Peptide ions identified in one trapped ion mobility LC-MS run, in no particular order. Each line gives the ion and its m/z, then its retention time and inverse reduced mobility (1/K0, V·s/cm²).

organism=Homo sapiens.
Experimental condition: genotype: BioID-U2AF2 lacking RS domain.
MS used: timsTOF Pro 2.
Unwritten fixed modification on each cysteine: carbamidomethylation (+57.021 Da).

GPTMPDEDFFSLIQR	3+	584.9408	92.7	0.852
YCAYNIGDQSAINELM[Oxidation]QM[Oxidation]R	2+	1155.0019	70.0	1.242
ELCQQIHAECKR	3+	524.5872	26.4	0.831
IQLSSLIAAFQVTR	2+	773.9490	98.5	1.037
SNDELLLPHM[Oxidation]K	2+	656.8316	45.0	1.005
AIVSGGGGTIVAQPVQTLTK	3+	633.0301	67.7	0.926
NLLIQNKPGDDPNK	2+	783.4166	38.4	1.088
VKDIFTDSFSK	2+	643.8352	56.6	0.953
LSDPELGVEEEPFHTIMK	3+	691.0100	75.6	0.968
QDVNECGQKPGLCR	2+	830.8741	28.0	1.065
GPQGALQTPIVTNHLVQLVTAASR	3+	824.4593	87.7	0.978
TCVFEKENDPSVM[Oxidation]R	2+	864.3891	37.9	1.109
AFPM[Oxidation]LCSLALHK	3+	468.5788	67.4	0.782
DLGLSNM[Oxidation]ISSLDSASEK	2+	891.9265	70.4	1.112
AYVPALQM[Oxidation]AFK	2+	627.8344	66.5	0.972
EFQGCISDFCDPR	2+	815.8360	61.4	1.085
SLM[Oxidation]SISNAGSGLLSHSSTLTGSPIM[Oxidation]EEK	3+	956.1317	73.0	1.071
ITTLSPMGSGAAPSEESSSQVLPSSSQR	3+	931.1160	65.6	1.018
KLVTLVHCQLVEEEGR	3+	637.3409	54.4	0.923
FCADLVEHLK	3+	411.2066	58.0	0.778
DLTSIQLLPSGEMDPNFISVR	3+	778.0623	100.1	0.923
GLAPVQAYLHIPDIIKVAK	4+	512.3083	87.7	0.830
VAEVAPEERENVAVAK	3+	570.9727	39.7	0.886
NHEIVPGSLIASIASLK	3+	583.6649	87.1	0.918
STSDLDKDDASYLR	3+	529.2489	44.2	0.850
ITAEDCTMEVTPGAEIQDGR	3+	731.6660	60.6	0.988
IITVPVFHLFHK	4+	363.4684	78.1	0.749
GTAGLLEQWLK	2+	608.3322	83.4	0.919
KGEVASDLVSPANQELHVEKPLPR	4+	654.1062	57.4	0.970
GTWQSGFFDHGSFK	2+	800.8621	64.2	1.068
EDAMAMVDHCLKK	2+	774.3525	51.9	1.069
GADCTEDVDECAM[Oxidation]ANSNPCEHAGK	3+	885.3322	36.5	0.997
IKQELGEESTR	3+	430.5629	27.3	0.768
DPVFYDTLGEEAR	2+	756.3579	70.2	1.016
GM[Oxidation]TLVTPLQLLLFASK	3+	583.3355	105.0	0.897
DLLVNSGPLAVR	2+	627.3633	72.9	0.945
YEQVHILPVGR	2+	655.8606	62.2	0.981
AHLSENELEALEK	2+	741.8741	53.3	1.025
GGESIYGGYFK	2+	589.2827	58.5	0.925
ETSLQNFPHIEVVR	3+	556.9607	66.9	0.910
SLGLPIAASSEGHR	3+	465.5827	53.7	0.852
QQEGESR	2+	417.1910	7.9	0.783
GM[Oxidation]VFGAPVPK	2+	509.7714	50.8	0.864
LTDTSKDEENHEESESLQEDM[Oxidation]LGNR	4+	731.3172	40.2	0.988
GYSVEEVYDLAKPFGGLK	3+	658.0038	85.5	0.914
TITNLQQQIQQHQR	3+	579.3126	44.6	0.870
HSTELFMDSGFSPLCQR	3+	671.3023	73.8	0.859
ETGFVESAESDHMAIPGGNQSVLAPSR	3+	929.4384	70.4	1.033
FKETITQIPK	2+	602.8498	45.0	0.945
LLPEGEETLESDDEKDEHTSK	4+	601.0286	44.3	0.901